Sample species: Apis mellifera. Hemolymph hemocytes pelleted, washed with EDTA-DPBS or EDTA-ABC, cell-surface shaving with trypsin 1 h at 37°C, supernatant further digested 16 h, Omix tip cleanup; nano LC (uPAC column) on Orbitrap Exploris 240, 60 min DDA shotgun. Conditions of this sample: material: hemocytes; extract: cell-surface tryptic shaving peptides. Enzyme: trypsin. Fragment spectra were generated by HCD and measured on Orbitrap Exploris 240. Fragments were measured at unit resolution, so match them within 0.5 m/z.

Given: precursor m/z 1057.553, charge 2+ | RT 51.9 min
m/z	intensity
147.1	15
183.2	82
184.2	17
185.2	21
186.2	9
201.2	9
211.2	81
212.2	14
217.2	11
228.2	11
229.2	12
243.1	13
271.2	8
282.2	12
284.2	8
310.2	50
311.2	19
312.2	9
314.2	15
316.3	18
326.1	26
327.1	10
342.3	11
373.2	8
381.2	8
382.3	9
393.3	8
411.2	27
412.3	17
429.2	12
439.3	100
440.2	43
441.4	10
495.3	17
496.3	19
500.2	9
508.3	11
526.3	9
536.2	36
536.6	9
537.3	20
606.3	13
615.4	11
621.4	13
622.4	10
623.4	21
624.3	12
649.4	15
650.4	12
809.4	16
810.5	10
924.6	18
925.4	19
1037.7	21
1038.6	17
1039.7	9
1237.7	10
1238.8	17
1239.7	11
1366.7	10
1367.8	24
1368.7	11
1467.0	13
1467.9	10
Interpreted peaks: y1 147.1; a2 183.2; b2 211.2; y2 310.2; b3 326.1; y3 381.2; a4 411.2; b4 439.3; y4 495.3; a5 508.3; b5 536.2; a6 621.4; y5 623.4; b6 649.4; y7 809.4; y7 isotope 810.5; y8 924.6; y9 1037.7; y9 isotope 1038.6; y11 1237.7; y12 1366.7
Putative peptide: [Gln->pyro-Glu]-QVDLPLVESLLDSVQNAYK (0.99)
Modified residues: cyclisation to pyroglutamate on the N-terminus
Molecular formula: C95H152N22O32
Monoisotopic mass: 2113.0943 Da
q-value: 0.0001
Protein's organism: Apis mellifera
Precursor neutral mass: 2113.091 Da
Order not fixed by the main ion series: Q1-V2, S9-L10, S13-V14